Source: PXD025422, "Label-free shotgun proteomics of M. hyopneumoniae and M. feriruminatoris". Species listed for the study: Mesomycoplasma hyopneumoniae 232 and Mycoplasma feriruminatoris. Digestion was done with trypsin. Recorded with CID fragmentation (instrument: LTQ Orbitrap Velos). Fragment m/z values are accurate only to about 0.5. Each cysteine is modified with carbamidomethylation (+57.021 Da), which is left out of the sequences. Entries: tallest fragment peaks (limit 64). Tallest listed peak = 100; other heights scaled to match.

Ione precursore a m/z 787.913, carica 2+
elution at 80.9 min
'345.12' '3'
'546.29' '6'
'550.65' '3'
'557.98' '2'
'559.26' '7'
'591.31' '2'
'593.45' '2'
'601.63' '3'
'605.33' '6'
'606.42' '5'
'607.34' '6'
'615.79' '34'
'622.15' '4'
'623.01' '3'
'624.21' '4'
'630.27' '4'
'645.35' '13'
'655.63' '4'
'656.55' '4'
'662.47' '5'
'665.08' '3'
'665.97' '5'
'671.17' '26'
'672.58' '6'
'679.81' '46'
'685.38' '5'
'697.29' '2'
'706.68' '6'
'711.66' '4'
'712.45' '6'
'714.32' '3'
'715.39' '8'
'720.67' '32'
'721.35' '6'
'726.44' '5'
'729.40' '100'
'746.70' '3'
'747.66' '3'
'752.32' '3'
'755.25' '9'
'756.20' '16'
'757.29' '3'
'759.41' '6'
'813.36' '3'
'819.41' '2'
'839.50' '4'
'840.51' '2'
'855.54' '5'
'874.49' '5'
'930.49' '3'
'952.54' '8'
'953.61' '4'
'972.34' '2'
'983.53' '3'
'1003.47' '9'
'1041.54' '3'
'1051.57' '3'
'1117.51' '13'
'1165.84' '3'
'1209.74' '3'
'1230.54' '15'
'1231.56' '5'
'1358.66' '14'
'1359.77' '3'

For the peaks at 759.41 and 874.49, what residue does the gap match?
Difference 115.08, in line with aspartate (D) (residue mass 115.03).

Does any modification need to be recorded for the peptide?
Negative.

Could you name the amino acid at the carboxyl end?
Valine, written V.

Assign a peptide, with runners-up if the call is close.
- RLFEVNDENLQVV (near certain, 99%)

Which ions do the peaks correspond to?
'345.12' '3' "y3"
'546.29' '6' "b4"
'550.65' '3' "none"
'557.98' '2' "none"
'559.26' '7' "none"
'591.31' '2' "none"
'593.45' '2' "none"
'601.63' '3' "none"
'605.33' '6' "none"
'606.42' '5' "none"
'607.34' '6' "none"
'615.79' '34' "b10^2+"
'622.15' '4' "none"
'623.01' '3' "none"
'624.21' '4' "none"
'630.27' '4' "none"
'645.35' '13' "b5"
'655.63' '4' "none"
'656.55' '4' "none"
'662.47' '5' "none"
'665.08' '3' "none"
'665.97' '5' "none"
'671.17' '26' "none"
'672.58' '6' "none"
'679.81' '46' "b11^2+"
'685.38' '5' "none"
'697.29' '2' "none"
'706.68' '6' "none"
'711.66' '4' "none"
'712.45' '6' "none"
'714.32' '3' "none"
'715.39' '8' "none"
'720.67' '32' "none"
'721.35' '6' "none"
'726.44' '5' "none"
'729.40' '100' "b12^2+"
'746.70' '3' "none"
'747.66' '3' "none"
'752.32' '3' "none"
'755.25' '9' "none"
'756.20' '16' "none"
'757.29' '3' "none"
'759.41' '6' "b6"
'813.36' '3' "none"
'819.41' '2' "none"
'839.50' '4' "none"
'840.51' '2' "none"
'855.54' '5' "none"
'874.49' '5' "b7"
'930.49' '3' "y8"
'952.54' '8' "none"
'953.61' '4' "none"
'972.34' '2' "none"
'983.53' '3' "none"
'1003.47' '9' "b8"
'1041.54' '3' "none"
'1051.57' '3' "none"
'1117.51' '13' "b9"
'1165.84' '3' "none"
'1209.74' '3' "none"
'1230.54' '15' "b10"
'1231.56' '5' "b10 13C"
'1358.66' '14' "b11"
'1359.77' '3' "b11 13C"

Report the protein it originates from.
Glyceraldehyde-3-phosphate dehydrogenase (gap, Q602B4, Mesomycoplasma hyopneumoniae), residues 19 to 31.

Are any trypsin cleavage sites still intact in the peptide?
The sequence shows 1: after R1.